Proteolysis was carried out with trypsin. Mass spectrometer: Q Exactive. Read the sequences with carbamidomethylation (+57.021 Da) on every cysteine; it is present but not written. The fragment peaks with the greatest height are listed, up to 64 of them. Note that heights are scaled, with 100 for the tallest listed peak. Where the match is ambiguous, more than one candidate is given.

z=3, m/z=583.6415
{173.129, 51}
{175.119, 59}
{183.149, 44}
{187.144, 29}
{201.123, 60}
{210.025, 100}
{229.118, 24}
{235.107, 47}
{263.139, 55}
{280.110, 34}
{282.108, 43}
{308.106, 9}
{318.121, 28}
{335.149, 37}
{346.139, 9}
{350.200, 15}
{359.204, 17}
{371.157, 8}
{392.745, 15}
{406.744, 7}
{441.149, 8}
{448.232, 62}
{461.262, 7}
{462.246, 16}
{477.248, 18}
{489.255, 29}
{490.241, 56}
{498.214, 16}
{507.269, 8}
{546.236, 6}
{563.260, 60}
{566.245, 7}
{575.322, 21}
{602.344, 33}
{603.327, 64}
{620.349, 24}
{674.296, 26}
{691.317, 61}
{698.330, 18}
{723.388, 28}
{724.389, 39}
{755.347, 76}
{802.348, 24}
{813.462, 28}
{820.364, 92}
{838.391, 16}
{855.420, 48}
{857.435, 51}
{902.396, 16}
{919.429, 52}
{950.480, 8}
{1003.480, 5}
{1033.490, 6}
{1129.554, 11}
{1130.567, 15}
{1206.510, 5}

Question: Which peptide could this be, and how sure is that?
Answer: QQIHLPIVEQDICR
Posterior probability: 0.99

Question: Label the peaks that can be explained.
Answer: 175.119 y(1) | 201.123 internal VE-CO | 229.118 internal VE | 318.121 y(2)-NH3 | 335.149 y(2) | 350.200 b(6)-H2O++ | 359.204 b(6)++ | 406.744 b(7)-H2O++ | 448.232 y(3) | 489.255 b(4)-H2O | 490.241 b(4)-NH3 | 507.269 b(4) | 546.236 y(4)-NH3 | 563.260 y(4) | 602.344 b(5)-H2O | 603.327 b(5)-NH3 | 620.349 b(5) | 674.296 y(5)-NH3 | 691.317 y(5) | 802.348 y(6)-H2O | 813.462 b(7)-NH3 | 820.364 y(6) | 902.396 y(7)-NH3 | 919.429 y(7) | 1129.554 y(9) | 1130.567 y(9) 13C

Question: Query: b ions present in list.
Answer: b4, b5 and b6.